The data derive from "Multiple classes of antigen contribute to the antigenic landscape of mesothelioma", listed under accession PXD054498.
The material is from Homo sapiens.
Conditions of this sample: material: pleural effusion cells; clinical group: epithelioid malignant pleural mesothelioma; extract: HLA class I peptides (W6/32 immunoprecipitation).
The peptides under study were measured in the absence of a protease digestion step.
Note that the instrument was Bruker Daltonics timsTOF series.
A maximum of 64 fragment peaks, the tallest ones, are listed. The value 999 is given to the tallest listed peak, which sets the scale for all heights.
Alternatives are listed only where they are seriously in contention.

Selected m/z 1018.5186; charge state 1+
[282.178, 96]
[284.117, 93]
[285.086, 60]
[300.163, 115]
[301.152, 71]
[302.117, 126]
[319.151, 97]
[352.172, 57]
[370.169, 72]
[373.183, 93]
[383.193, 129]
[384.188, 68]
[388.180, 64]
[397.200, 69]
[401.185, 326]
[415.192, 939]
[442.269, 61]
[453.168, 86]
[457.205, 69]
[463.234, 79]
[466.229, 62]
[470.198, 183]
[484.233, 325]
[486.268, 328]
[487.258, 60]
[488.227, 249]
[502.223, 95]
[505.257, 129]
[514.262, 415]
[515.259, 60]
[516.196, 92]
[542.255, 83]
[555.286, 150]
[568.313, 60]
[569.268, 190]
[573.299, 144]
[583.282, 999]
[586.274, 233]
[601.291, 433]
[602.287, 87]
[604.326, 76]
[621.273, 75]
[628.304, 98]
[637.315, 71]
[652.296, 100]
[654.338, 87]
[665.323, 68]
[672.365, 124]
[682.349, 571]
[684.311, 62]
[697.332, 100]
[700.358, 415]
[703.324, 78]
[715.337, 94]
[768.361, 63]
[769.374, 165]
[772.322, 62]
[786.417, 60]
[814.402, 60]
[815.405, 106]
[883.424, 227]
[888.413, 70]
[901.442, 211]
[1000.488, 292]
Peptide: IWDVSVNSV (99%)
PTMs: none; Molecular formula: C46H71N11O15; Backbone bonds with an ion: 7 of 8; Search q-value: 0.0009; Protein match: WD repeat-containing protein 1 (WDR1, O75083); Taxon: Homo sapiens
Ions assigned:
b2 300.163
y3-H2O 301.152
y3 319.151
int SVNS 388.180
b3 415.192
a4 486.268
y5-NH3 488.227
y5 505.257
b4 514.262
b4 isotope 515.259
a5 573.299
b5-H2O 583.282
b5 601.291
b5 isotope 602.287
y6 604.326
a6 672.365
b6-H2O 682.349
b6 700.358
a7 786.417
b7 814.402
b8-H2O 883.424
y8-NH3 888.413
b8 901.442
prec-H2O 1000.488